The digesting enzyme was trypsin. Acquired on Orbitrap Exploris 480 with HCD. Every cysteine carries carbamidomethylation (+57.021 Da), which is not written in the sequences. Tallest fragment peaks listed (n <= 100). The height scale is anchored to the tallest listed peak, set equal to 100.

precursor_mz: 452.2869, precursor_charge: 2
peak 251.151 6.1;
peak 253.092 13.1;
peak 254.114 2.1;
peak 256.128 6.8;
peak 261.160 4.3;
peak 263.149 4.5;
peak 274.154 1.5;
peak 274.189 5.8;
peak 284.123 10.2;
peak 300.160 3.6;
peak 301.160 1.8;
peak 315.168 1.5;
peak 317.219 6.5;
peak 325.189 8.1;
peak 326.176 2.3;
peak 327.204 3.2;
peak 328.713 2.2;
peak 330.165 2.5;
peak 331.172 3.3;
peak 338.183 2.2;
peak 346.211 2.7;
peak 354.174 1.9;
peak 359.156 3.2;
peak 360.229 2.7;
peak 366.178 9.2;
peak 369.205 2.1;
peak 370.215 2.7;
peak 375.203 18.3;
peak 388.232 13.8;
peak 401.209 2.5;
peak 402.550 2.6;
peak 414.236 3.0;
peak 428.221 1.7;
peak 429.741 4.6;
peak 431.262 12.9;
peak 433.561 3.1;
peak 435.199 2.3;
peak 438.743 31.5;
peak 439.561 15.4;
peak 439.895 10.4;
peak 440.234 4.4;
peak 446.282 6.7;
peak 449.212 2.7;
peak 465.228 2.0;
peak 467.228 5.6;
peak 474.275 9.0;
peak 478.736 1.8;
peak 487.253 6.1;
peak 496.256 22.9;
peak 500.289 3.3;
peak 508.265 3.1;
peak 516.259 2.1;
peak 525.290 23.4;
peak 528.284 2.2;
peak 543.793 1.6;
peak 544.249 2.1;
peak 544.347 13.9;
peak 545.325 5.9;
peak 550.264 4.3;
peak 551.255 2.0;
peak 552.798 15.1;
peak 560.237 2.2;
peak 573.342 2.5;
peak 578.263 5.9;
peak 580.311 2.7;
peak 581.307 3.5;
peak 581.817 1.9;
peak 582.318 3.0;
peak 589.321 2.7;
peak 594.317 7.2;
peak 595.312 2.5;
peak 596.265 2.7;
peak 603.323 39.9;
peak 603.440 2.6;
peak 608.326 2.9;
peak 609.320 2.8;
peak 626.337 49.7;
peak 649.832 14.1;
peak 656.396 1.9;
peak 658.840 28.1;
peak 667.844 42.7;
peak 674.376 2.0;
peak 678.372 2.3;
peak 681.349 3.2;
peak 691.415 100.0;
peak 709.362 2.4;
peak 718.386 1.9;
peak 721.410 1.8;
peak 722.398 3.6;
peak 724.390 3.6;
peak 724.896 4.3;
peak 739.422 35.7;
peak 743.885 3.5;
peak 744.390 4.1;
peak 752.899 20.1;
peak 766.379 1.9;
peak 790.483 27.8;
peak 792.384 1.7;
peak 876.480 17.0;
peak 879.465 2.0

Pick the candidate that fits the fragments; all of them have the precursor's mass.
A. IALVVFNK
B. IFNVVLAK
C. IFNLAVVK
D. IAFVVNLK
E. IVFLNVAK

Answer: E
b and y ion matches: 3 for A, 5 for B, 3 for C, 3 for D and 7 for E.

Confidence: near certain
Explained peaks:
- 691.415: y6
- 790.483: y7
- 375.203: internal FLN
- 544.347: y5
- 431.262: y4
- 474.275: internal VFLN
- 317.219: y3
- 327.204: internal LNV
- 414.236: y4-17
- 360.229: b3
- 346.211: y6^2